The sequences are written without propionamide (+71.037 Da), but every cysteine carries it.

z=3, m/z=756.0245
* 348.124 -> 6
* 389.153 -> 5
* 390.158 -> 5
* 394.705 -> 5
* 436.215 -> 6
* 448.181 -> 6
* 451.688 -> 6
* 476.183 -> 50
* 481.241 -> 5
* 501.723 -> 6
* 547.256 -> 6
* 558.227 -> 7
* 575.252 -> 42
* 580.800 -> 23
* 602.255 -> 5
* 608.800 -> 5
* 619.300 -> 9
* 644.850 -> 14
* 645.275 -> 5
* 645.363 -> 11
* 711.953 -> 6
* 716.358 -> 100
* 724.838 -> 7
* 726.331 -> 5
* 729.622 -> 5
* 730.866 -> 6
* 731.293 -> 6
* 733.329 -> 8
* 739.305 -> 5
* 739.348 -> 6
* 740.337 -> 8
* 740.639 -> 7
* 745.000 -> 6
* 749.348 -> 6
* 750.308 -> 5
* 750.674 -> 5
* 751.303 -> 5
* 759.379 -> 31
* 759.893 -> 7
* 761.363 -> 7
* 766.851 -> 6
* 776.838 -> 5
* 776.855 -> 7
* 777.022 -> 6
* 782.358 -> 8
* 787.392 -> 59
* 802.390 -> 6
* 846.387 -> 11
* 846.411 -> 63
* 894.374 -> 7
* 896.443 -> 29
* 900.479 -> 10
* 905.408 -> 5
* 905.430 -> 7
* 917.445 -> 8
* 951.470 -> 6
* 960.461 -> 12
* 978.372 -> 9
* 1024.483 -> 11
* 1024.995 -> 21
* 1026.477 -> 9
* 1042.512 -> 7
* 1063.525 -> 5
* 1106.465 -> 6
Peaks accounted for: 619.300 [y5] | 716.358 [y6 +P] | 787.392 [y7 +A] | 900.479 [y8 +I] | 1063.525 [y9 +Y] | 580.800 [y10^2 +P] | 644.850 [y11^2 +K] | 730.866 [y13^2 +GD] | 759.379 [y14^2 +G] | 846.411 [y15^2 +C] | 1024.483 [y18^2 +EQV] | 348.124 [b3 +SME] | 476.183 [b4 +Q] | 575.252 [b5 +V] | 978.372 [b9] | 1106.465 [b10 +K] | 602.255 [b11^2 +P] | 740.337 [b13^2 +YI] | 951.470 [y17-NH3^2] | 558.227 [b5-NH3] | 731.293 [b6-H2O] | 766.851 [b14-H2O^2] | 547.256 [a5]
Peptide matches:
#1 SMEQVCGGDKPYIAPSDLER	confident, 99%
Molecular formula: C95H152N26O34S2; Theoretical neutral mass: 2265.0406 Da; Share of listed intensity explained: 62%; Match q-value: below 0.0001; Precursor neutral mass: 2265.052 Da

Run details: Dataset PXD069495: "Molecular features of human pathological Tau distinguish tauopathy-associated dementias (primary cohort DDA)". Sample source (organism): Homo sapiens. Sample conditions: material: cerebral cortex; clinical group: chronic traumatic encephalopathy; extract: sarkosyl-insoluble fraction. Enzyme used for proteolysis: trypsin. Which instrument? timsTOF Pro.